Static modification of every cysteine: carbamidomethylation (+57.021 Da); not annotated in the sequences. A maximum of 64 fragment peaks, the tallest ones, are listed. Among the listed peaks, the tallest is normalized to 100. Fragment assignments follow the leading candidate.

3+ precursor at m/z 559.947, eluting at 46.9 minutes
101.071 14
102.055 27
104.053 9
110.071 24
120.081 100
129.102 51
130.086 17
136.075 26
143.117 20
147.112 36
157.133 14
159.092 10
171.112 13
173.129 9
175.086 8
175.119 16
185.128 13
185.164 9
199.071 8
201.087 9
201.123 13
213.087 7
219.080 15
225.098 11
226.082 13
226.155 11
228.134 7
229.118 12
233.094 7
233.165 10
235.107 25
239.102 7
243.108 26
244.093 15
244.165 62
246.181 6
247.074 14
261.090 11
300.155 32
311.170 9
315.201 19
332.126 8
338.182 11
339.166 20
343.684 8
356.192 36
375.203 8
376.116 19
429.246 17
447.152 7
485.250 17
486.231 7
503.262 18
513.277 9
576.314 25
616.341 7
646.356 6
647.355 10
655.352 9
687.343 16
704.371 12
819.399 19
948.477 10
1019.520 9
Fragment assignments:
147.11	y1
244.17	y2
315.20	y3
429.25	y4
576.31	y5
704.37	y6
819.40	y7
243.11	b2
356.19	b3
503.26	b4
616.34	b5
129.10	y1-H2O
130.09	y1-NH3
226.16	y2-H2O
687.34	y6-NH3
225.10	b2-H2O
226.08	b2-NH3
338.18	b3-H2O
339.17	b3-NH3
485.25	b4-H2O
486.23	b4-NH3
101.07	a1
228.13	int. NL
244.09	int. NE
375.20	int. NLF
102.06	imm. E
120.08	imm. F
Candidates:
1) QNLFLNEDQFNAPK (99%)
Calculated mass: 1676.8158 Da
Intensity explained: 58%
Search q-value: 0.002
Observed mass: 1676.819 Da
Stretches of unproven order: Q1-N2, N6-E7

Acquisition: Proteolysis: trypsin. The mass spectrometer was Q Exactive HF-X.